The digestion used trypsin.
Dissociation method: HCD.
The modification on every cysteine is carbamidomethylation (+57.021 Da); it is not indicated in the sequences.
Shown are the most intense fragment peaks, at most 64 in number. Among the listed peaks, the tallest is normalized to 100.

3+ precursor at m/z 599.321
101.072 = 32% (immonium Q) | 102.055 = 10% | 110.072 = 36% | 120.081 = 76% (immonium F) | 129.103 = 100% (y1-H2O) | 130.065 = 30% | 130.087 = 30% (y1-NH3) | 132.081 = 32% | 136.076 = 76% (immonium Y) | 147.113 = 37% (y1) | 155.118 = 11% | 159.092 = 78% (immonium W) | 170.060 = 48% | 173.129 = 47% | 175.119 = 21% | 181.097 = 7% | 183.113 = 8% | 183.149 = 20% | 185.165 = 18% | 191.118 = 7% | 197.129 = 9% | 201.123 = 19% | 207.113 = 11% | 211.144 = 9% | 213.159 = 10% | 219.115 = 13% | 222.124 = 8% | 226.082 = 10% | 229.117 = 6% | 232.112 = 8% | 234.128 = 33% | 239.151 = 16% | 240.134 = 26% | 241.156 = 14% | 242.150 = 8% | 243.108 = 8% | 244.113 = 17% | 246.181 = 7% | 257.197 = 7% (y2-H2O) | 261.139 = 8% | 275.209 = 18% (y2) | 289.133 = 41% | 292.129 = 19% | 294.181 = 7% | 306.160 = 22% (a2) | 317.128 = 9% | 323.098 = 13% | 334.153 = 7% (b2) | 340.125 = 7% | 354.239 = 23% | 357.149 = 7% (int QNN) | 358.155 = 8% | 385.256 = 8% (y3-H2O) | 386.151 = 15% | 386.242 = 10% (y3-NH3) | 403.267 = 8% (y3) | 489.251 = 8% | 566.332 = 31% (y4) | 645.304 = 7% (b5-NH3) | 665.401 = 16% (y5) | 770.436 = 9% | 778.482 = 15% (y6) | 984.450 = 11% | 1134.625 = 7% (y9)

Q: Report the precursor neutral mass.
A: The value is 1794.941 Da, the product of (m/z − 1.00728) and 3.

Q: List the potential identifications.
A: WFSIQNNQLVYQKK (prob. 0.99)

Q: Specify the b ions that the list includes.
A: b2.